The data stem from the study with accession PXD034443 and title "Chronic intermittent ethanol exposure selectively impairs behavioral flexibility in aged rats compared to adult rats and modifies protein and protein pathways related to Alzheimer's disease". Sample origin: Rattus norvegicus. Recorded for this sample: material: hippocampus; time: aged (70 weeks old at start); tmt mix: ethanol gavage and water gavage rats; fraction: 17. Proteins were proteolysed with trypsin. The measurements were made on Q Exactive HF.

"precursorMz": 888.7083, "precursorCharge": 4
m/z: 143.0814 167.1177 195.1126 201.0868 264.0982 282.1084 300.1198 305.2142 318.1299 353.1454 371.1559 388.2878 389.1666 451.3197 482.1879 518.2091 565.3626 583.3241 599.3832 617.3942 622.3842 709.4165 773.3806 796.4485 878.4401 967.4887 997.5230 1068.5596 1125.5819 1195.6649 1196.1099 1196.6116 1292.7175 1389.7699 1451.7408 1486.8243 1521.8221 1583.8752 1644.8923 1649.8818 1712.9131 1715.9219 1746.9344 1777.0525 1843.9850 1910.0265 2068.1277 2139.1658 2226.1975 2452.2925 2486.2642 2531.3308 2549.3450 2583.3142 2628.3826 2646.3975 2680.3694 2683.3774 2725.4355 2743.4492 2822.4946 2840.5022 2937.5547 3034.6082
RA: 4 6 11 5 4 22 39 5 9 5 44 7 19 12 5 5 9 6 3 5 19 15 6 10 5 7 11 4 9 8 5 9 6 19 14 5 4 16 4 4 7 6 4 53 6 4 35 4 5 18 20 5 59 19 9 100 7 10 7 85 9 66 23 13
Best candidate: [Acetyl]-SSTAEPPPPPPPESAPSK[TMTpro]PSAAGAGGSSSGNK[TMTpro] [0.99]
Calculated mass: 3550.8037 Da | Precursor error: +0.1 ppm | Explained intensity: 73% | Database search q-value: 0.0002 | Species: Rattus norvegicus | Measured neutral mass: 3550.804 Da | Order taken from the database: S1-T3, P12-E13, P16-K18, P19-A21, G25-S27
Fragment ions: 143.0814 (internal AA); 167.1177 (internal PP-CO); 195.1126 (internal PP); 201.0868 (internal AE); 300.1198 (b3-H2O); 305.2142 (intact tag); 318.1299 (b3); 371.1559 (b4-H2O); 389.1666 (b4); 451.3197 (y1); 518.2091 (b5); 565.3626 (y2); 583.3241 (internal PPPPPP); 599.3832 (internal PSK[TMTpro]-H2O); 617.3942 (internal PSK[TMTpro]); 622.3842 (y3); 709.4165 (y4); 796.4485 (y5); 997.5230 (y8); 1068.5596 (y9); 1125.5819 (y10); 1196.6116 (y11); 1451.7408 (y14); 2068.1277 (y17); 2139.1658 (y18); 2226.1975 (y19); 2452.2925 (y21); 2531.3308 (y22-H2O); 2549.3450 (y22); 2628.3826 (y23-H2O); 2646.3975 (y23); 2725.4355 (y24-H2O); 2743.4492 (y24); 2822.4946 (y25-H2O); 2840.5022 (y25); 2937.5547 (y26); 3034.6082 (y27)